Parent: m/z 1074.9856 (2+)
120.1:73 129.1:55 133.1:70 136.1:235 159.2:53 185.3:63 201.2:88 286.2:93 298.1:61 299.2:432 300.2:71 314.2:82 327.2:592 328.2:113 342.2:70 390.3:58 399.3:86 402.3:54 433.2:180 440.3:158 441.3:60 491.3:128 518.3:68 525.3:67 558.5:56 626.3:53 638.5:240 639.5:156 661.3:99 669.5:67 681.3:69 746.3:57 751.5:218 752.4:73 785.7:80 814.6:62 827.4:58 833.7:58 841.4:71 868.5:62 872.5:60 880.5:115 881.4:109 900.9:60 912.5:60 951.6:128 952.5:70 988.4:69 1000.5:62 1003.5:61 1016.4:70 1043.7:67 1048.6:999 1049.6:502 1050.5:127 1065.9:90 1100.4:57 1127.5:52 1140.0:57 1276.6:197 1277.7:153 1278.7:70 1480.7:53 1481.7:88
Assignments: 390.3 [y3 +NTR], 491.3 [y4 +T], 638.5 [y5 +F], 751.5 [y6 +L], 880.5 [y7 +E], 951.6 [y8 +A], 1048.6 [y9 +P], 1276.6 [y10 +C[+125.0477]], 1480.7 [y12 +GF], 327.2 [b2 +YY], 440.3 [b3 +L], 872.5 [b6 +C[+125.0477]GF], 1100.4 [b7 +C[+125.0477]], 299.2 [a2], 1065.9 [precursor-H2O²⁺], 120.1 [imm(F)], 441.3 [b3 13C], 752.4 [y6 13C], 952.5 [y8 13C], 1049.6 [y9 13C], 1277.7 [y10 13C]
Assignment: YYLC[+125.0477]GFC[+125.0477]PAELFTNTR at M+1 0.90

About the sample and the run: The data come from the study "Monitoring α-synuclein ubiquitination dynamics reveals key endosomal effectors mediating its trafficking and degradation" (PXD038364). In terms of species, the sample is from Homo sapiens. Sample details: method: HCD, ion trap MS2, MaxQuant peak list partition of pooled runs; content: spectra pooled from all runs. Digestion protease: trypsin. The fragment scans are low resolution (about ±0.5 m/z).